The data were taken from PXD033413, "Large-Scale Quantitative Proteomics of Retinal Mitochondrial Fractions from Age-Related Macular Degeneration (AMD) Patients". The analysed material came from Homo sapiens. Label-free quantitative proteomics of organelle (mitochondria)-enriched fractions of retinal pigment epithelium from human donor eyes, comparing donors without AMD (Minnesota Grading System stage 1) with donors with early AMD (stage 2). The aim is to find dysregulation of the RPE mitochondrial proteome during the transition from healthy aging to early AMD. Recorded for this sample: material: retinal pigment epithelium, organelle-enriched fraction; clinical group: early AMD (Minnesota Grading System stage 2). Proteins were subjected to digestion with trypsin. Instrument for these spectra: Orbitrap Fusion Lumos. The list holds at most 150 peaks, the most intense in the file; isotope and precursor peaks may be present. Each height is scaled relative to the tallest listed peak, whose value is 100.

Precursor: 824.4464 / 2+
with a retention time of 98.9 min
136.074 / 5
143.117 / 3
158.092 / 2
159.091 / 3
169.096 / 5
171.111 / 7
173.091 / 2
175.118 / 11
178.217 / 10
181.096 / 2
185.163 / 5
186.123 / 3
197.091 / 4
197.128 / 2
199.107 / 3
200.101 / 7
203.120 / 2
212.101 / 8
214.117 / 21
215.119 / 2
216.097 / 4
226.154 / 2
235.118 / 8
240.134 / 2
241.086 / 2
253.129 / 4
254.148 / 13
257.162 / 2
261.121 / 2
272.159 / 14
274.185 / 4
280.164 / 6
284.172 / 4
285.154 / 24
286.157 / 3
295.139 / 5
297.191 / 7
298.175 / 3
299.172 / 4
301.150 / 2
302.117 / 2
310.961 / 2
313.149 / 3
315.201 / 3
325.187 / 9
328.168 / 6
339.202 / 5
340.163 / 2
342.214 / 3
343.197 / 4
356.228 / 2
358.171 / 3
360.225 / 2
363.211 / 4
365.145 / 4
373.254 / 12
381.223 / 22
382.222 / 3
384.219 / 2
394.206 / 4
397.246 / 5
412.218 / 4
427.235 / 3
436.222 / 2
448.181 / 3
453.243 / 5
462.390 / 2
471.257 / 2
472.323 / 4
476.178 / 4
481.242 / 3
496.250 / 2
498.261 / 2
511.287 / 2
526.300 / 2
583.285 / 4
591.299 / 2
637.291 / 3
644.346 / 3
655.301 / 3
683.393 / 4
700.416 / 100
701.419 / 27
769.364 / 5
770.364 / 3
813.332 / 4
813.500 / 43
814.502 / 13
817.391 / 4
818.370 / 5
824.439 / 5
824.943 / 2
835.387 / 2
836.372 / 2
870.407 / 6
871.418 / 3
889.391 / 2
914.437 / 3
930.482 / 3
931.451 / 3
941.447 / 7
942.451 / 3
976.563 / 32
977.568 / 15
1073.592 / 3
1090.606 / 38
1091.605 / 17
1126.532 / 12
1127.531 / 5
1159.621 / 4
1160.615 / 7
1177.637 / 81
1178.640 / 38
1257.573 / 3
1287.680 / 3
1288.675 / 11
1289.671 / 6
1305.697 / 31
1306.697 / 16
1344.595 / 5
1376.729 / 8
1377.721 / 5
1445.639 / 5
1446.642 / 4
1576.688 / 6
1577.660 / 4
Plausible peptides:
#1 LGTAQSNYLPMVVVR, probability 0.99
Modified residues: none
Theoretical neutral mass: 1646.8814 Da
Mass error: -1.9 ppm
Bond coverage: 12 of 14
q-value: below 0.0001
Protein: Peroxisomal acyl-coenzyme A oxidase 2 (ACOX2, Q99424)
Order not shown by the fragments: L1-G2, P10-M11
What each peak is: 136.074 -> immonium Y, 143.117 -> a2, 158.092 -> y1-NH3, 171.111 -> b2, 173.091 -> internal-TA, 175.118 -> y1, 200.101 -> internal-AQ, 216.097 -> internal-QS, 254.148 -> b3-H2O, 257.162 -> y2-NH3, 272.159 -> b3, 274.185 -> y2, 301.150 -> internal-TAQ, 315.201 -> a4, 325.187 -> b4-H2O, 328.168 -> internal-PMV, 343.197 -> b4, 356.228 -> y3-NH3, 358.171 -> internal-GTAQ, 365.145 -> internal-SNY, 373.254 -> y3, 427.235 -> internal-PMVV, 453.243 -> b5-H2O, 471.257 -> b5, 472.323 -> y4, 526.300 -> internal-PMVVV, 644.346 -> y11-H2O^2, 655.301 -> b7-NH3, 683.393 -> y6-NH3, 700.416 -> y6, 701.419 -> y6 iso1, 813.500 -> y7, 814.502 -> y7 iso1, 817.391 -> b8-H2O, 818.370 -> b8-NH3, 835.387 -> b8, 931.451 -> b9-NH3, 976.563 -> y8, 977.568 -> y8 iso1, 1090.606 -> y9, 1091.605 -> y9 iso1, 1159.621 -> y10-H2O, 1160.615 -> y10-NH3, 1177.637 -> y10, 1178.640 -> y10 iso1, 1287.680 -> y11-H2O, 1288.675 -> y11-NH3, 1289.671 -> y11-NH3 iso1, 1305.697 -> y11, 1306.697 -> y11 iso1, 1376.729 -> y12, 1377.721 -> y12 iso1
Likely also present: VNAVNPTVVMTSMGQATWSDPHK (3+), giving 214.117 -> b2, 284.172 -> y2, 285.154 -> b3, 381.223 -> y3, 496.250 -> y4, 583.285 -> y5, 769.364 -> y6, 870.407 -> y7, 941.447 -> y8, 1344.595 -> y12, 1445.639 -> y13, 1576.688 -> y14